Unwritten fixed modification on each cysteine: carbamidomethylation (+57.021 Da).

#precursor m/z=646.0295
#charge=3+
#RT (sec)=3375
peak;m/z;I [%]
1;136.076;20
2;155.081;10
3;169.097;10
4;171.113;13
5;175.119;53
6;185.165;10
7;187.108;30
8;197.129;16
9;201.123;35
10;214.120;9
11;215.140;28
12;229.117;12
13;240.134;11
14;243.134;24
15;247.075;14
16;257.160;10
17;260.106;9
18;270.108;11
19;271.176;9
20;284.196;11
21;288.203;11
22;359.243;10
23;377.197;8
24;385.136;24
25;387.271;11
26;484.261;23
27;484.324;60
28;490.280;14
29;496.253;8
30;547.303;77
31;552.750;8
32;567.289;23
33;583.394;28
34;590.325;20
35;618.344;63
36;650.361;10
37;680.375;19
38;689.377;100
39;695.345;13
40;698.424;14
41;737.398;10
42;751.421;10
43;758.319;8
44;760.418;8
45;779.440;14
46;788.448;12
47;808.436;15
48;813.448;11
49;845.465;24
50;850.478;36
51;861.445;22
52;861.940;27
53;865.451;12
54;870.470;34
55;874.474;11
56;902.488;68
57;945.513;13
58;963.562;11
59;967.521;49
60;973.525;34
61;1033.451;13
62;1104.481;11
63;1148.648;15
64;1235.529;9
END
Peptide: IGIPAAAGAGALAGGVAAGMALR
Assignment confidence: 0.99
Modified residues: none
Monoisotopic mass: 1935.0724 Da
Error: -3.0 ppm
Bond coverage: 15 of 22
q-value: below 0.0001
Neutral mass: 1935.067 Da
Stretches of unproven order: I1-G2, P4-G10
Peak labels: y7 at 689.377, y5 at 547.303, y10 at 902.488, y6 at 618.344, y1 at 175.119, b11 at 850.478, y11 at 973.525, y9 at 845.465, b15 at 1148.648, b10 at 779.440, y4 at 490.280, b2 at 171.113, y8 at 788.448, b12 at 963.562, y2 at 288.203, b3 at 284.196, int. PAA at 240.134, int. PA at 169.097, y3 at 359.243, y2-NH3 at 271.176, int. AAA at 214.120, int. AGM at 260.106
Another precursor seems to contribute: ELLSSYEFPGDDVPVIR, charge 3, m/z 646.00; its peaks: b2 at 243.134, y3 at 387.271, y4 at 484.324, y5 at 583.394, y6 at 698.424, y7 at 813.448, y8 at 870.470, y9 at 967.521

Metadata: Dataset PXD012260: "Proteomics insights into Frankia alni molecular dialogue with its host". The specimen is from Frankia alni ACN14a. Peptides were produced with trypsin as the protease. Instrument | Q Exactive.